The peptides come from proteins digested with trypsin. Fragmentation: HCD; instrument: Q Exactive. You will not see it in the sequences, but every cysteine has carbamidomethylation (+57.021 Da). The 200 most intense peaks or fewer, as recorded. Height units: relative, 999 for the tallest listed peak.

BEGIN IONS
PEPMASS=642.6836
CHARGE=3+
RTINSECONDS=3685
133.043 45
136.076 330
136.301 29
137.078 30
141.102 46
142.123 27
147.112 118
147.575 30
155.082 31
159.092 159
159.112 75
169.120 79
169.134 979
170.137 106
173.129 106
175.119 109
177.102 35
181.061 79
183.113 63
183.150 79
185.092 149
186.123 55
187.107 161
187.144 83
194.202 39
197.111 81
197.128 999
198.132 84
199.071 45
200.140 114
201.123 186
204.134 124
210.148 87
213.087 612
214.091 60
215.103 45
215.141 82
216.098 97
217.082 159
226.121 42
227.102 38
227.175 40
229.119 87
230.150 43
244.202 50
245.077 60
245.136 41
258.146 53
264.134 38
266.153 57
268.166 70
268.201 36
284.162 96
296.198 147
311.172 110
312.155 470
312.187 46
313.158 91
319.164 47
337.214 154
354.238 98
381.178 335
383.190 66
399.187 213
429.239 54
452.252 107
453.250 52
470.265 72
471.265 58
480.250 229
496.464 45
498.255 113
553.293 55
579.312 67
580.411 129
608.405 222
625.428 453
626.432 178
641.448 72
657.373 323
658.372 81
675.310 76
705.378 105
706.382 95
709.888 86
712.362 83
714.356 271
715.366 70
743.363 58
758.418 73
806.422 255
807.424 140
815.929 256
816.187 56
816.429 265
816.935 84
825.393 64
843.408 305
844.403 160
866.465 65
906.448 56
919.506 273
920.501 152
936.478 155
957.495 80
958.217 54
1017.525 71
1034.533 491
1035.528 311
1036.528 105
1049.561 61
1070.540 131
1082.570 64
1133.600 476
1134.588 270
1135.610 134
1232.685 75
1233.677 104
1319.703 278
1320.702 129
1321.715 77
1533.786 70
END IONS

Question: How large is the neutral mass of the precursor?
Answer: 1925.029 Da, from (m/z − 1.00728) × 3.

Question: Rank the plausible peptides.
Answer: VPVPDVSVVDLTCRLEK
Reliability: 99%
Close rivals: none in contention

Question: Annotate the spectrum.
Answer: 197.128: b2, 169.134: a2, 1034.533: y8, 1133.600: y9, 312.155: internal VPD, 1035.528: y8 M+1, 1319.703: y11, 919.506: y7, 816.429: y14++ M+1, 815.929: y14++, 806.422: y6, 399.187: internal PDVS, 296.198: b3, 807.424: y6 M+1, 1320.702: y11 M+1, 147.112: y1, 498.255: internal PDVSV, 170.137: a2 M+1, 705.378: y5, 1036.528: y8 M+2, 706.382: y5 M+1, 313.158: internal VPD M+1, 709.888: y12++, 198.132: b2 M+1, 816.935: y14++ M+2, 1321.715: y11 M+2, 1533.786: y13, 258.146: y2-H2O, 133.043: imm C(cam), 268.201: a3

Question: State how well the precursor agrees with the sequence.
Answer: Error -0.1 ppm vs. calculated m/z 642.6837.

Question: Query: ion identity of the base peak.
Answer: The ion at m/z 197.128 is b2, corresponding to the first 2 residues (VP), charge 1+.

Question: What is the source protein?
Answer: Glyceraldehyde 3-phosphate dehydrogenase NAD(P) binding domain-containing protein (RRG08_049683, A0AAE0ZWA3), residues 169 to 185.

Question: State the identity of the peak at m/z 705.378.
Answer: Peak m/z 705.378 -> y5: the last 5 residues (CRLEK), charge 1+.